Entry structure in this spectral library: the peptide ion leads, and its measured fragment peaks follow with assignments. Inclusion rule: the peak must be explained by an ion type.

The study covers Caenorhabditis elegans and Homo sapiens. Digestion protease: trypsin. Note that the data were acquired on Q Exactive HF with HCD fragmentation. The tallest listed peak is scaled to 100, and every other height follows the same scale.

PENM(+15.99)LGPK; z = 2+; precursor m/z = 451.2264
70.066 100 immonium P
84.045 8 immonium E-H2O
84.081 20 immonium K-NH3
86.097 44 immonium L/I
87.056 3 immonium N
102.055 10 immonium E
129.102 20 y(1)-H2O+
130.087 9 y(1)-NH3+
147.113 19 y(1)+
155.081 4 internal GP
199.108 28 a(2)+
209.092 7 b(2)-H2O+
226.156 4 y(2)-H2O+
227.103 14 b(2)+
244.166 12 y(2)+
262.086 2 internal NM(+15.99)
301.187 14 y(3)+
341.146 4 b(3)+
414.271 4 y(4)+
419.228 16 precursor-CH4SO++
488.179 3 b(4)+
497.308 3 y(5)-CH4SO+
611.351 16 y(6)-CH4SO+
675.349 8 y(6)+
740.395 18 y(7)-CH4SO+
804.392 10 y(7)+
Estimated confidence: 99%

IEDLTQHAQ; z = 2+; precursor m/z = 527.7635
84.045 3 immonium E-H2O
86.097 100 immonium L/I
102.055 7 immonium E
110.072 28 immonium H
130.050 3 y(1)-NH3+
147.077 3 y(1)+
209.103 10 internal HA
212.102 3 internal TQ-H2O
215.139 39 a(2)+
218.113 3 y(2)+
230.113 3 internal TQ
243.134 17 b(2)+
266.125 3 internal QH
337.161 4 y(3)-H2O+
355.173 26 y(3)+
358.161 12 b(3)+
367.173 5 internal TQH
438.210 3 internal TQHA
465.219 4 y(4)-H2O+
466.203 4 y(4)-NH3+
483.232 3 y(4)+
584.280 9 y(5)+
812.389 10 y(7)+
941.434 6 y(8)+
Estimated confidence: 99%

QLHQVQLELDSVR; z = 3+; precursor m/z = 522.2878
110.072 21 immonium H
158.093 8 y(1)-NH3+
159.113 7 internal SV-CO
175.119 38 y(1)+
187.107 6 internal SV
215.140 12 internal LE-CO
224.140 6 b(2)-H2O+
225.123 9 b(2)-NH3+
229.118 7 internal LD
243.134 15 internal LE
245.131 15 b(4)-H2O++
257.161 6 y(2)-NH3+
266.124 16 internal HQ
274.188 8 y(2)+
303.676 8 b(5)++
316.150 7 internal LDS
343.209 12 y(3)-H2O+
358.693 15 b(6)-H2O++
361.221 73 y(3)+
362.178 10 b(3)-NH3+
365.194 6 internal HQV
367.702 9 b(6)++
379.208 23 b(3)+
459.220 8 y(4)-NH3+
471.255 6 y(8)-H2O++
476.246 63 y(4)+
489.262 15 b(4)-H2O+
490.240 32 b(4)-NH3+
493.252 8 internal HQVQ
507.271 16 b(4)+
588.327 12 b(5)-H2O+
589.327 100 y(5)+
606.338 31 b(5)+
700.363 20 y(6)-H2O+
701.349 6 y(6)-NH3+
716.385 6 b(6)-H2O+
717.370 12 b(6)-NH3+
718.373 60 y(6)+
734.396 16 b(6)+
831.459 37 y(7)+
942.482 6 y(8)-NH3+
Estimated confidence: 99%